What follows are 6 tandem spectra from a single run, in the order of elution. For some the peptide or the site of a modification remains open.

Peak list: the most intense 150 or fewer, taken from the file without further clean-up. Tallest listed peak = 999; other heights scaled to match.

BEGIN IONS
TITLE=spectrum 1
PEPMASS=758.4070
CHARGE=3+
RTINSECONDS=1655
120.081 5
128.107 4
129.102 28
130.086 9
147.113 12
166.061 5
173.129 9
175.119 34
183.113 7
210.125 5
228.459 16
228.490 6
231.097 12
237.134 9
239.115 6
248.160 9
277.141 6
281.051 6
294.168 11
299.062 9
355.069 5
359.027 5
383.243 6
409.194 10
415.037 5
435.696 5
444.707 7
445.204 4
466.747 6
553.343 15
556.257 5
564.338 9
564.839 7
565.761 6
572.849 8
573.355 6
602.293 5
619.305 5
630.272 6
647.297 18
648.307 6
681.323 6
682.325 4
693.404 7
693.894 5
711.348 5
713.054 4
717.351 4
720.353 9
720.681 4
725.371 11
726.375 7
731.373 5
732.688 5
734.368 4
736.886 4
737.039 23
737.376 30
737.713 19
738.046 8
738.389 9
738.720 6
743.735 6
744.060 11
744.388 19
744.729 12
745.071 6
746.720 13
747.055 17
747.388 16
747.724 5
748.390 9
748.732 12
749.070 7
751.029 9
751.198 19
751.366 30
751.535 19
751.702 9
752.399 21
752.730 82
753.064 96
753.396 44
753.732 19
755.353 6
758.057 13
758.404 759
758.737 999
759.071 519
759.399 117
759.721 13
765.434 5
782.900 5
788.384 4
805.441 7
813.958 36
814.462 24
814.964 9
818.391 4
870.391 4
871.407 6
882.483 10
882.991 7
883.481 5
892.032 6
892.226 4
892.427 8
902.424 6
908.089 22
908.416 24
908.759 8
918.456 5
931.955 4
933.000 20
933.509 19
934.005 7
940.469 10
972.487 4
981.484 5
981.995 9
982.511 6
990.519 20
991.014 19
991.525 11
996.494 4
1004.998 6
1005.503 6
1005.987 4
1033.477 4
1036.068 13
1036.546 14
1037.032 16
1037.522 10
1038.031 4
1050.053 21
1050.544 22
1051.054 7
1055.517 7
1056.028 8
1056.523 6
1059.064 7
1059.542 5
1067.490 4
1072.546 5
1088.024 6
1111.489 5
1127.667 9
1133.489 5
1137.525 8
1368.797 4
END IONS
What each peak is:
* 175.119 = y1
* 239.115 = int. TH
* 277.141 = b2-NH3
* 294.168 = b2
* 409.194 = b3
* 435.696 = b8-H2O^2
* 444.707 = b8^2
* 553.343 = y5
* 556.257 = b11-H2O^2
* 564.338 = y11-NH3^2
* 564.839 = y11-NH3^2 isotope
* 572.849 = y11^2
* 573.355 = y11^2 isotope
* 619.305 = a5
* 630.272 = b5-NH3
* 647.297 = b5
* 693.404 = y14^2
* 717.351 = b15-H2O^2
* 752.399 = parent-H2O^3
* 752.730 = parent-NH3^3
* 753.064 = parent-NH3^3 isotope
* 753.396 = parent-NH3^3 2nd isotope
* 753.732 = parent-NH3^3 3rd isotope
* 758.404 = parent^3
* 758.737 = parent^3 isotope
* 759.071 = parent^3 2nd isotope
* 759.399 = parent^3 3rd isotope
* 765.434 = y16^2
* 782.900 = b16^2
* 805.441 = y17-NH3^2
* 813.958 = y17^2
* 814.462 = y17^2 isotope
* 814.964 = y17^2 2nd isotope
* 870.391 = b8-H2O
* 882.483 = y18^2
* 882.991 = y18^2 isotope
* 933.000 = y19^2
* 933.509 = y19^2 isotope
* 934.005 = y19^2 2nd isotope
* 981.995 = y20-NH3^2
* 990.519 = y20^2
* 991.014 = y20^2 isotope
* 1050.053 = b21^2
* 1111.489 = b11-H2O
* 1127.667 = y11-NH3
* 1368.797 = y14-NH3
Proposed peptide: HRDTHPGSPGSPGPALRPLPAR (fairly high)
Modified residues: none | Calculated mass: 2272.1937 Da

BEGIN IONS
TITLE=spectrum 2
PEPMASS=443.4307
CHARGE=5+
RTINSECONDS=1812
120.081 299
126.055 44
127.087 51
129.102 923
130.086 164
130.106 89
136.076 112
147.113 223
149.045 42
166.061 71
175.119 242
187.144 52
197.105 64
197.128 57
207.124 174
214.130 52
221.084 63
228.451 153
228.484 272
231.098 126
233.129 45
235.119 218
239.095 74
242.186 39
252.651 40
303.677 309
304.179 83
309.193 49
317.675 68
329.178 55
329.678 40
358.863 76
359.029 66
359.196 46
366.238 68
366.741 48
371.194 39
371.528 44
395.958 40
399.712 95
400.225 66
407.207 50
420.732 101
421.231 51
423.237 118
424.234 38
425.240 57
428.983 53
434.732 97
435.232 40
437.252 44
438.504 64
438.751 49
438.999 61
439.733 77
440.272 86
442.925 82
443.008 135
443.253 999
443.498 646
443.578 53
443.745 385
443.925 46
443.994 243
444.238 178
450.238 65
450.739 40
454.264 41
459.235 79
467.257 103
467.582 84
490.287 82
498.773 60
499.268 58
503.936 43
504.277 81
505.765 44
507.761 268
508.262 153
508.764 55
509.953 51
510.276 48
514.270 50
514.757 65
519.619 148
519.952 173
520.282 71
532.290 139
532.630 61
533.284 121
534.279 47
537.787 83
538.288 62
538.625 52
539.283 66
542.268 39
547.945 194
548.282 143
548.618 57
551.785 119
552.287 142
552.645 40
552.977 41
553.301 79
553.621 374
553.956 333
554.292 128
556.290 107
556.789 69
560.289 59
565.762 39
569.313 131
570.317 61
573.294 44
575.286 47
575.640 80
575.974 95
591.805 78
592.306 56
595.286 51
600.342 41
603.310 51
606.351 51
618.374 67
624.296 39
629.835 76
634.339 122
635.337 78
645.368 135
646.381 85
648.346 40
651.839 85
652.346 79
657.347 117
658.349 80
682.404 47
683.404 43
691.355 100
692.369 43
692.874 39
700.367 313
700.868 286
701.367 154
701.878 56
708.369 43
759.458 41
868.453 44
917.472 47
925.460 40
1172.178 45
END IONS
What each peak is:
* 120.081 = F immonium
* 136.076 = Y immonium
* 175.119 = y1
* 317.675 = b6^2
* 329.178 = y5^2
* 329.678 = y5^2 isotope
* 371.194 = y9^3
* 371.528 = y9^3 isotope
* 400.225 = b4
* 423.237 = y3
* 434.732 = b8^2
* 435.232 = b8^2 isotope
* 450.238 = y7-H2O^2
* 450.739 = y7-H2O^2 isotope
* 459.235 = y7^2
* 490.287 = int. RVPH
* 507.761 = y8^2
* 508.262 = y8^2 isotope
* 508.764 = y8^2 2nd isotope
* 551.785 = b10^2
* 552.287 = b10^2 isotope
* 556.290 = y9^2
* 556.789 = y9^2 isotope
* 560.289 = y4
* 591.805 = b11-NH3^2
* 592.306 = b11-NH3^2 isotope
* 606.351 = a6
* 634.339 = b6
* 635.337 = b6 isotope
* 657.347 = y5
* 658.349 = y5 isotope
* 868.453 = b8
* 917.472 = y7
Proposed peptide: GSRVPHPHPHPPPYPHFTR (high)
Modified residues: none | Calculated mass: 2212.1191 Da
Apparently also in the isolation window: LRDFLLEHRK, 3+, precursor 442.93. Ions: y1 147.113, y3 440.272, b4 532.290, y4 569.313, b5 645.368, y5 682.404

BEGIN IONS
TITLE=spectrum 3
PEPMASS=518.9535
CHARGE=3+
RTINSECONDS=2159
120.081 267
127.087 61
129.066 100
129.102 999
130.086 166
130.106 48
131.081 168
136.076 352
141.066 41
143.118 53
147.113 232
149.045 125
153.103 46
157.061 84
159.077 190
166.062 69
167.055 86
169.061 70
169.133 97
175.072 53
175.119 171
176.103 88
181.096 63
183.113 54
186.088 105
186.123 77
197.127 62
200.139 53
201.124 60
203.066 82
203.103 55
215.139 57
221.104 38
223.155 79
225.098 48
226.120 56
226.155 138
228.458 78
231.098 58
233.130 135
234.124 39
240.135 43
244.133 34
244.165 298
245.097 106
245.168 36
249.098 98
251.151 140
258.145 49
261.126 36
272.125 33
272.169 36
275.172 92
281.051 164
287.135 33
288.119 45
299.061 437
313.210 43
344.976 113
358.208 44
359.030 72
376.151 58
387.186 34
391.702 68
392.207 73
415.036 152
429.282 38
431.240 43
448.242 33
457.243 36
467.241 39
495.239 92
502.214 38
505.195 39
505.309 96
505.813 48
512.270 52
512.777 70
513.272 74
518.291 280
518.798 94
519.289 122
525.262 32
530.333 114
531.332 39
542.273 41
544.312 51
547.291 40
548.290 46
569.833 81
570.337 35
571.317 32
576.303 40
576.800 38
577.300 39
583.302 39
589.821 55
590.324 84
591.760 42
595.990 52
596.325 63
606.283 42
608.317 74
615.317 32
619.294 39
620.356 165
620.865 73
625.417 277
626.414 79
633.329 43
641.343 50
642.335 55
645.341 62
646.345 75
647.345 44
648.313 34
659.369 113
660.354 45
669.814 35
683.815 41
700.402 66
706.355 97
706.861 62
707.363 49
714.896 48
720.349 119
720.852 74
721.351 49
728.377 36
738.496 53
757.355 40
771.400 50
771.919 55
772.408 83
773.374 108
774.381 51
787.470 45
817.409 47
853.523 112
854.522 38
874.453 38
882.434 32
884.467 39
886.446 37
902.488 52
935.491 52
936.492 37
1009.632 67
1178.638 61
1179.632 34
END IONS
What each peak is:
* 175.072 = a2
* 175.119 = y1
* 203.066 = b2
* 272.169 = y2
* 313.210 = y5^2
* 505.309 = y9^2
* 505.813 = y9^2 isotope
* 513.272 = parent-NH3^3
* 569.833 = y10^2
* 570.337 = y10^2 isotope
* 620.356 = y11^2
* 625.417 = y5
* 738.496 = y6
* 853.523 = y7
* 854.522 = y7 isotope
Proposed peptide: SDITEGVDIPKKPR (fairly high)
Modified residues: none | Calculated mass: 1553.8413 Da
Apparently also in the isolation window: TGQPM[+15.9949]IHIYLDKETGKPK, 4+, precursor 518.78. Ions: y1 147.113, b2 159.077, y2 244.165, b3 287.135, y4 429.282, y5 530.333, y6 659.369, y7 787.470, y8 902.488, y10 1178.638

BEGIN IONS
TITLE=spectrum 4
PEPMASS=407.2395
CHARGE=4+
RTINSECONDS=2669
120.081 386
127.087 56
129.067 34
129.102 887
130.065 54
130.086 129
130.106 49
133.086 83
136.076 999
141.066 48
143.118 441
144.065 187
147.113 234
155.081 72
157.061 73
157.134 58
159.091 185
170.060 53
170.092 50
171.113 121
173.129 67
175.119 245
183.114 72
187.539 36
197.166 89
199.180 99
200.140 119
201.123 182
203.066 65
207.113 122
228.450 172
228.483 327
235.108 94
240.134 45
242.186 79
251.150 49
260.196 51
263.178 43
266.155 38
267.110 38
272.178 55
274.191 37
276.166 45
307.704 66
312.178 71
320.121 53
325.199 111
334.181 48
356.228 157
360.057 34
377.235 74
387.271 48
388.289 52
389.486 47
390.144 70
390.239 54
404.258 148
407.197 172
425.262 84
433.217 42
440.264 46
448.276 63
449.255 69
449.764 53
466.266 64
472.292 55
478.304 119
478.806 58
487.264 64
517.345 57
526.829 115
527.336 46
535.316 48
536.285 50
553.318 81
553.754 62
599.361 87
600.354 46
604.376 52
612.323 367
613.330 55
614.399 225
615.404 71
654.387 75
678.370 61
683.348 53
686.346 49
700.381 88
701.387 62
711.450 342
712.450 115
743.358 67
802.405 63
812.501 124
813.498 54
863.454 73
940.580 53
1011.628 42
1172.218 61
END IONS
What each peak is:
* 129.102 = y1-H2O
* 130.086 = y1-NH3
* 130.106 = y1-H2O isotope
* 147.113 = y1
* 159.091 = W immonium
* 173.129 = a2
* 183.114 = b2-H2O
* 201.123 = b2
* 307.704 = y5^2
* 356.228 = y6^2
* 404.258 = y3
* 487.264 = int. WAKT
* 517.345 = y4
* 599.361 = y10^2
* 614.399 = y5
* 615.404 = y5 isotope
* 686.346 = b6
* 711.450 = y6
* 712.450 = y6 isotope
* 812.501 = y7
* 813.498 = y7 isotope
* 940.580 = y8
* 1011.628 = y9
Proposed peptide: LSDIWAKTPPITRK (high)
Modified residues: none | Calculated mass: 1624.9301 Da

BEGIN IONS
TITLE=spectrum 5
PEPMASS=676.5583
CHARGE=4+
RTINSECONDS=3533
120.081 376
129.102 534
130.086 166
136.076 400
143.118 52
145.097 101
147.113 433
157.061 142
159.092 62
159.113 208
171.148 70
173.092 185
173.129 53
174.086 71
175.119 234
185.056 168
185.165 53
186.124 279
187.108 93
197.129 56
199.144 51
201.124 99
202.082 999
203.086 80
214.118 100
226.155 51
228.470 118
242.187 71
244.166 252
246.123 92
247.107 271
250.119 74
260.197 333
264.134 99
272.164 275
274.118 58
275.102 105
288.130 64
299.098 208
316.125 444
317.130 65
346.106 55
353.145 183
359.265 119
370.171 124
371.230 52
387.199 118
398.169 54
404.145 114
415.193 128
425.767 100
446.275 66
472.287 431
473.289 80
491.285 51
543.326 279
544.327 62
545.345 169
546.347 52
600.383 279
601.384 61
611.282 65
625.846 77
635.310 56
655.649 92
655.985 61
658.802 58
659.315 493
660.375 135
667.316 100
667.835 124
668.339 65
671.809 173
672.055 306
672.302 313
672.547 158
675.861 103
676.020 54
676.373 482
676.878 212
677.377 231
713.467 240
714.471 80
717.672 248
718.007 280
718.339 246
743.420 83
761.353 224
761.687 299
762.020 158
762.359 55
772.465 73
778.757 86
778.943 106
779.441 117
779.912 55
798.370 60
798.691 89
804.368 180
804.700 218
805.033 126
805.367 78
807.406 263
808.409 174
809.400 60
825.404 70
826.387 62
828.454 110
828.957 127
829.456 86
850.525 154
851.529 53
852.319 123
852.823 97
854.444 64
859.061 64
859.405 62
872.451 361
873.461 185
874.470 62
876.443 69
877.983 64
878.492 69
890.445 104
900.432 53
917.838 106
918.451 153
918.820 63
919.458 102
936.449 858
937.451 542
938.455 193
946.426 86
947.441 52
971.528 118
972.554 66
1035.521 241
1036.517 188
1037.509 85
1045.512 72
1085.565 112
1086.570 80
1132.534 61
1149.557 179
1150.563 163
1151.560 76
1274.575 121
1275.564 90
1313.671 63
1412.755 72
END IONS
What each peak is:
* 120.081 = F immonium
* 136.076 = Y immonium
* 175.119 = y1
* 247.107 = a2
* 275.102 = b2
* 404.145 = b3
* 425.767 = y7^2
* 472.287 = y4
* 473.289 = y4 isotope
* 600.383 = y5
* 601.384 = y5 isotope
* 672.055 = parent-H2O^4
* 672.302 = parent-NH3^4
* 672.547 = parent-NH3^4 isotope
* 713.467 = y6
* 714.471 = y6 isotope
* 850.525 = y7
* 851.529 = y7 isotope
* 918.820 = b16-NH3^2
Proposed peptide: [-17.0265]-QYEMGECTRGGFCNFM[+15.9949]HLKPISR (low); alternatively [-17.0265]-QYEM[+15.9949]GECTRGGFCNFMHLKPISR (very low)
These differ only in where the modification sits.
Apparently also in the isolation window: SNNVEM[+15.9949]DWVLK, 2+, precursor 675.82. Ions: y1 147.113, b2 202.082, y2 260.197, b3 316.125, y3 359.265, b4 415.193, y4 545.345, y5 660.375, y6 807.406, y7 936.449, y8 1035.521, y9 1149.557

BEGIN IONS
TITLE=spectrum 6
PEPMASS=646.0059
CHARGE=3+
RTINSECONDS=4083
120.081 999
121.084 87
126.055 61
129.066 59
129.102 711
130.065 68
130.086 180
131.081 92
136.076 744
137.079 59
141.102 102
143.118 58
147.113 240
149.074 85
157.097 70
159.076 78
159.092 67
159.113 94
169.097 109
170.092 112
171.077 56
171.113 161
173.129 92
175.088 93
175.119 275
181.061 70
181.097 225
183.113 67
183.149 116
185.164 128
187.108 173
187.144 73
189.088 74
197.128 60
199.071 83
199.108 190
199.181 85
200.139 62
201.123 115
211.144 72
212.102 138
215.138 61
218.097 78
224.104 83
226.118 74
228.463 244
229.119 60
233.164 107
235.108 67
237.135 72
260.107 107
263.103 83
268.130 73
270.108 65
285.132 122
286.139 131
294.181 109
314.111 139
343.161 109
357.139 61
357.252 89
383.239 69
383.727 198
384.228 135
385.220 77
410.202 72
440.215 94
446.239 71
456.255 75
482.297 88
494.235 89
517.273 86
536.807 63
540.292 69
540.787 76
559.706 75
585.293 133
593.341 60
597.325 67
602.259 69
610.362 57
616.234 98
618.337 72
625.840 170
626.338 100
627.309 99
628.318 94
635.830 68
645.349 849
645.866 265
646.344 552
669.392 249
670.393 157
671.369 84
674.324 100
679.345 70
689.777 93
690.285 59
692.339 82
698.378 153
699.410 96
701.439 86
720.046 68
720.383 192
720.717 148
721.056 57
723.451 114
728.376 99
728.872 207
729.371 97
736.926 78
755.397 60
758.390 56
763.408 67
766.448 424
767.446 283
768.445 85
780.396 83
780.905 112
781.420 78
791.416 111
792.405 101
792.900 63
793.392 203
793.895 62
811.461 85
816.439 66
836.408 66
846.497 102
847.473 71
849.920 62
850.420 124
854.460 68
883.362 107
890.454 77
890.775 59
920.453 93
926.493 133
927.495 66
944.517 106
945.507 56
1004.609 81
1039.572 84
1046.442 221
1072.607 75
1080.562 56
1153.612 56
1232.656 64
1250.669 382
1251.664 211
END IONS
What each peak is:
* 129.102 = y1-H2O
* 130.086 = y1-NH3
* 147.113 = y1
* 189.088 = a2
* 199.071 = b2-H2O
* 270.108 = b3-H2O
* 357.139 = b4-H2O
* 385.220 = y3
* 456.255 = y4
* 585.293 = y5
* 625.840 = y11^2
* 626.338 = y11^2 isotope
* 698.378 = y6
* 781.420 = y14^2
* 811.461 = y7
* 816.439 = y15-NH3^2
* 836.408 = b16-NH3^2
* 926.493 = y8
* 927.495 = y8 isotope
* 1039.572 = y9
* 1153.612 = y10
* 1232.656 = y11-H2O
* 1250.669 = y11
* 1251.664 = y11 isotope
Proposed peptide: ESASPTIPNLDLLEAHTK (fairly high)
Modified residues: none | Calculated mass: 1934.9949 Da

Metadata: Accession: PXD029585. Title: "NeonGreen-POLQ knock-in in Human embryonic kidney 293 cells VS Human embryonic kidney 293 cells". Derived from Homo sapiens. Conditions of this sample: strain: HEK-293T; material: nuclear extract; extract: mNeonGreen-Trap immunoprecipitation. Enzyme used for proteolysis: trypsin. Acquired on Orbitrap Exploris 480 with HCD.